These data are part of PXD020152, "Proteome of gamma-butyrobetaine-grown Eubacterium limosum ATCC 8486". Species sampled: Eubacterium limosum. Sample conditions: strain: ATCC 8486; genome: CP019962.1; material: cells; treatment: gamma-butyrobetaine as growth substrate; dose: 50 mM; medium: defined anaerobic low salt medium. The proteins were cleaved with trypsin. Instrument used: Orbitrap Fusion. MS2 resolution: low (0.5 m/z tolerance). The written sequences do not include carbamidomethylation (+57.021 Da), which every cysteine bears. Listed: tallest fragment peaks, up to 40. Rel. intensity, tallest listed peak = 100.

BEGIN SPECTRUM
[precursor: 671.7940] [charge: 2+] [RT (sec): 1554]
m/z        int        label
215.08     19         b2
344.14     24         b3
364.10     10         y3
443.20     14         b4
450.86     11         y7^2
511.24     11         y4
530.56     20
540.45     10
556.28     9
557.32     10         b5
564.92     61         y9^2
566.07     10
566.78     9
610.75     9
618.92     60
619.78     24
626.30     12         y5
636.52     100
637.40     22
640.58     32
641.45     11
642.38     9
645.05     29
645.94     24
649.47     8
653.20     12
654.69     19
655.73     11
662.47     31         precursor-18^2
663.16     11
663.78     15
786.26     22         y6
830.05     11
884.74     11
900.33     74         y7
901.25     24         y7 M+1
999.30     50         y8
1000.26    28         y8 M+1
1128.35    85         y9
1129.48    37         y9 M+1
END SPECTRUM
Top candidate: TIEVNCDFCGK
Estimated confidence: secure
Lower-ranked matches: -
Modified residues: only the fixed ones | Intensity explained: 52% | Bonds covered: 7 of 10 | Protein match: 33 kDa chaperonin (hslO, A0ABT5UTP3) | Residues the ladder does not order: T1-I2, C9-K11